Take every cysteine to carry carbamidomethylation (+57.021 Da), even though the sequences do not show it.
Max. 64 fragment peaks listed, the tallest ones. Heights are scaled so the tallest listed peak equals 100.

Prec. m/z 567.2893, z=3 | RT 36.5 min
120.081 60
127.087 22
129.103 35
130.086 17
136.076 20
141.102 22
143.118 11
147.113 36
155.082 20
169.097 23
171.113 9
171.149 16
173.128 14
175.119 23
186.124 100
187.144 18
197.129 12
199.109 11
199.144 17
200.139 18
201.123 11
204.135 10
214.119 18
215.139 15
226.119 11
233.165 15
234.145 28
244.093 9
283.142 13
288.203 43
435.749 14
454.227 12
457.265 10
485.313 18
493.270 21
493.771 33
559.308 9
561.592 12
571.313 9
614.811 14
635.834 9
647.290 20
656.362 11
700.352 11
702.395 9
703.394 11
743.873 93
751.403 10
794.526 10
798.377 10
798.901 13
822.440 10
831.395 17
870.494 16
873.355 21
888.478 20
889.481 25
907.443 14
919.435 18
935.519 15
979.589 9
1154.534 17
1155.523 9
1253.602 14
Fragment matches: y(1) at 147.113 | y(2) at 234.145 | y(5) at 559.308 | y(6) at 656.362 | y(10)^2+ at 571.313 | y(11)^2+ at 635.834 | y(12)^2+ at 700.352 | y(13)^2+ at 743.873 | b(2) at 214.119 | y(1)-H2O at 129.103 | y(1)-NH3 at 130.086 | b(3)-H2O at 283.142 | a(2) at 186.124
Proposed peptides:
1. NVSEELDRTPPEVSK (very high, 99%)
Molecular formula: C71H118N20O28
Calculated monoisotopic mass: 1698.8424 Da
Explained intensity: 31%
Cleavages seen: 8 of 14
Residues whose order the peaks leave open: N1-V2, L6-T9, P11-V13

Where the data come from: Sampled organism(s): Homo sapiens. Sample conditions: treatment: bait: biotinylated LINC00955 RNA probe. Proteins were proteolysed with trypsin. Fragmentation: HCD; instrument: Q Exactive HF.